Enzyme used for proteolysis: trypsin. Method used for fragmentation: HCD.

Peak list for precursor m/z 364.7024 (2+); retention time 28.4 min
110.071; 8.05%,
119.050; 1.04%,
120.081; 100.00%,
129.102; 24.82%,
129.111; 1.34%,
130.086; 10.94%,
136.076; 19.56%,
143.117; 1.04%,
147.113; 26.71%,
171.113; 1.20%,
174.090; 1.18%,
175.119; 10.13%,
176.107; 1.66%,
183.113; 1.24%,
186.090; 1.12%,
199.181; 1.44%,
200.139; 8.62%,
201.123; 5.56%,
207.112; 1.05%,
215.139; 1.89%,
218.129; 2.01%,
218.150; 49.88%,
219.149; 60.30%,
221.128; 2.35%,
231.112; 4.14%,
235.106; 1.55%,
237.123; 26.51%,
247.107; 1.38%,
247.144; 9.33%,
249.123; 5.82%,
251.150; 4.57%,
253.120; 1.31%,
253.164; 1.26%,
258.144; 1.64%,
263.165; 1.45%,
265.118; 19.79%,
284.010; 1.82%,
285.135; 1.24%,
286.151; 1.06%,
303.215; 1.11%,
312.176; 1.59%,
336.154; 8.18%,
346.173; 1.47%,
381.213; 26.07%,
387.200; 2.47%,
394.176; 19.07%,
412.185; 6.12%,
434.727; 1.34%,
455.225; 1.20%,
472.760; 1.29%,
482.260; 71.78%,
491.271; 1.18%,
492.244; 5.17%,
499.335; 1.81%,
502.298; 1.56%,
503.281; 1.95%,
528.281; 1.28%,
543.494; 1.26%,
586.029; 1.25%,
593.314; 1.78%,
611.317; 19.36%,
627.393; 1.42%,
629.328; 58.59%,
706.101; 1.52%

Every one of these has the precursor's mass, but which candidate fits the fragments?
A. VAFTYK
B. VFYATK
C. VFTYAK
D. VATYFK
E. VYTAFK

The peptide is VFTYAK (C). Compare the matched b and y ions: 3 for A, 4 for B, 6 for C, 3 for D and 2 for E.

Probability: 0.99
Peak identities: 147.113 = y1, 218.150 = y2, 381.213 = y3, 482.260 = y4, 629.328 = y5, 247.144 = b2, 129.102 = y1-18, 130.086 = y1-17, 200.139 = y2-18, 201.123 = y2-17, 611.317 = y5-18, 219.149 = a2, 207.112 = int YA-28, 221.128 = int FT-28, 231.112 = int FT-18, 235.106 = int YA, 237.123 = int TY-28, 247.107 = int TY-18, 249.123 = int FT, 265.118 = int TY, 336.154 = int TYA, 394.176 = int FTY-18, 412.185 = int FTY, 120.081 = imm(F), 136.076 = imm(Y)